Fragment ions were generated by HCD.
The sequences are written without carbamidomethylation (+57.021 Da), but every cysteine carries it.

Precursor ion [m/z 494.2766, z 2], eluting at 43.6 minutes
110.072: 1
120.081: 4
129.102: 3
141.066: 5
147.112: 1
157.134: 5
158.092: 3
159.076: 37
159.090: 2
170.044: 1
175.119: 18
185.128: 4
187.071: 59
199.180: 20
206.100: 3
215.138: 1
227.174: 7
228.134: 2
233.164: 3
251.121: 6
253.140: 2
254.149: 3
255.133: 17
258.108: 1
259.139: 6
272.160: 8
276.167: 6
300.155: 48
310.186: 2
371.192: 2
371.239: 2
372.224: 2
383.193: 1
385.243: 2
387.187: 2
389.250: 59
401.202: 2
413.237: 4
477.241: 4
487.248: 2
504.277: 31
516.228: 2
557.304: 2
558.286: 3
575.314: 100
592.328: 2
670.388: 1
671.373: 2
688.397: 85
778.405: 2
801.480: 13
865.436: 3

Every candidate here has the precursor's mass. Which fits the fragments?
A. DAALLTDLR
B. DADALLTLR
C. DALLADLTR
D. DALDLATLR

C.

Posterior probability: 0.99
Fragment matches: y1 at 175.12 | y2 at 276.17 | y3 at 389.25 | y4 at 504.28 | y5 at 575.31 | y6 at 688.40 | y7 at 801.48 | b2 at 187.07 | b3 at 300.16 | b4 at 413.24 | y1-NH3 at 158.09 | y2-NH3 at 259.14 | y3-H2O at 371.24 | y3-NH3 at 372.22 | y4-NH3 at 487.25 | y5-H2O at 557.30 | y5-NH3 at 558.29 | y6-H2O at 670.39 | y6-NH3 at 671.37 | a2 at 159.08 | a3 at 272.16 | a4 at 385.24 | AL-CO internal at 157.13 | AL internal at 185.13 | LL-CO internal at 199.18 | LT internal at 215.14 | LL internal at 227.17 | ADLT internal at 401.20